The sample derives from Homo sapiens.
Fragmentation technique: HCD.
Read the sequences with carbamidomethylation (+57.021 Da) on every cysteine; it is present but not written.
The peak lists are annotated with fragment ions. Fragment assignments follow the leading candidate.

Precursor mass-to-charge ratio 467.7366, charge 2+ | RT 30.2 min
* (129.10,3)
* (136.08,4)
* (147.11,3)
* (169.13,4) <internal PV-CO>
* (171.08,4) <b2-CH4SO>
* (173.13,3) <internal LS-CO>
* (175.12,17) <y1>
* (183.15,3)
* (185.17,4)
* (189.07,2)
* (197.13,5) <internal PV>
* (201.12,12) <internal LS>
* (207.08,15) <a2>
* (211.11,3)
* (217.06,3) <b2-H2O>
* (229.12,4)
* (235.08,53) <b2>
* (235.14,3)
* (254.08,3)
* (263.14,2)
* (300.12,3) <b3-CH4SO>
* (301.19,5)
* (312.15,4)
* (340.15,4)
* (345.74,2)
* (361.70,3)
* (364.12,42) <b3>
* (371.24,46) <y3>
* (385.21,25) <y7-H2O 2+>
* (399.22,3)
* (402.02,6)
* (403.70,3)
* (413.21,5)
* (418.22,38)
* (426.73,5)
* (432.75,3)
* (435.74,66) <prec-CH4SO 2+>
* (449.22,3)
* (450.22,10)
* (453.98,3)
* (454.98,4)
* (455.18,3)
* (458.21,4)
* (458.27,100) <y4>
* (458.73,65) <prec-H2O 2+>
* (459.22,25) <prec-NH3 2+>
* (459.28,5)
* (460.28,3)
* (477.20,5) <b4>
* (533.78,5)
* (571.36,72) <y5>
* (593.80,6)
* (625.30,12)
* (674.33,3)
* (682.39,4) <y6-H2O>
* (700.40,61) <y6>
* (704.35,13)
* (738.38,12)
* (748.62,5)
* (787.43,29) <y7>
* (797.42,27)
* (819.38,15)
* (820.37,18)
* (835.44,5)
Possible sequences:
* M(ox)SELSPVR (confidence 0.99)
PTMs: oxidation on M1; Chemical formula: C38H67N11O14S; Theoretical neutral mass: 933.4590 Da; Organism: Homo sapiens; Precursor neutral mass: 933.459 Da; Stretches of unproven order: P6-V7